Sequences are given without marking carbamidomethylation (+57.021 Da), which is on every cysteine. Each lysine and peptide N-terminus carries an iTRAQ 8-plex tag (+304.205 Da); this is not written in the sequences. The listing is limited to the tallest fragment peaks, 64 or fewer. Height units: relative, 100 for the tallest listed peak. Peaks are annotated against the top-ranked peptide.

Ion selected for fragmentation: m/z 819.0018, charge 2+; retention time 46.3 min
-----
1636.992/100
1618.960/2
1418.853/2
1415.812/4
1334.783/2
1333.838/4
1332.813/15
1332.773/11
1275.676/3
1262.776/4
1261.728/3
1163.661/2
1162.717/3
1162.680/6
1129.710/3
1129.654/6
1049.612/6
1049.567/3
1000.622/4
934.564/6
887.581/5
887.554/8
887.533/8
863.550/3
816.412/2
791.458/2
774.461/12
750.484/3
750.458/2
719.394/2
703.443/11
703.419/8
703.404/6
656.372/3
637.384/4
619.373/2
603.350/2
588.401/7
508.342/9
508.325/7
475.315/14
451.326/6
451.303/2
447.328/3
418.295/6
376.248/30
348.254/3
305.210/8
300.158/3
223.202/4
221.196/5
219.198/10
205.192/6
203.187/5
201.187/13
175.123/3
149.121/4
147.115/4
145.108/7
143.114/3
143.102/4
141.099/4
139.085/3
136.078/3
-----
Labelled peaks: 376.248 -> b1 | 475.315 -> b2 | 774.461 -> b5 | 508.342 -> y2 | 703.419 -> b4 | 887.554 -> b6 | 305.210 -> tag ion | 588.401 -> b3 | 1049.612 -> y7 | 451.326 -> y1 | 637.384 -> y3 | 1000.622 -> b7 | 447.328 -> a2 | 1162.717 -> y8 | 348.254 -> a1 | 863.550 -> y5 | 750.458 -> y4 | 619.373 -> y3-H2O
Best match: AVLDALLEGK
Chance of being right: 99%
Error: -8.0 ppm; Bonds covered: 9 of 9; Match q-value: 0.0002; Neutral mass: 1635.989 Da; Stretches of unproven order: none

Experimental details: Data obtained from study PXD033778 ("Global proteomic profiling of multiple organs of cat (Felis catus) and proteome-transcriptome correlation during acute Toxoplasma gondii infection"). Sample origin: Felis catus. The sample: time: 7 days post-infection. The peptides come from proteins digested with trypsin. These spectra were measured on TripleTOF 5600.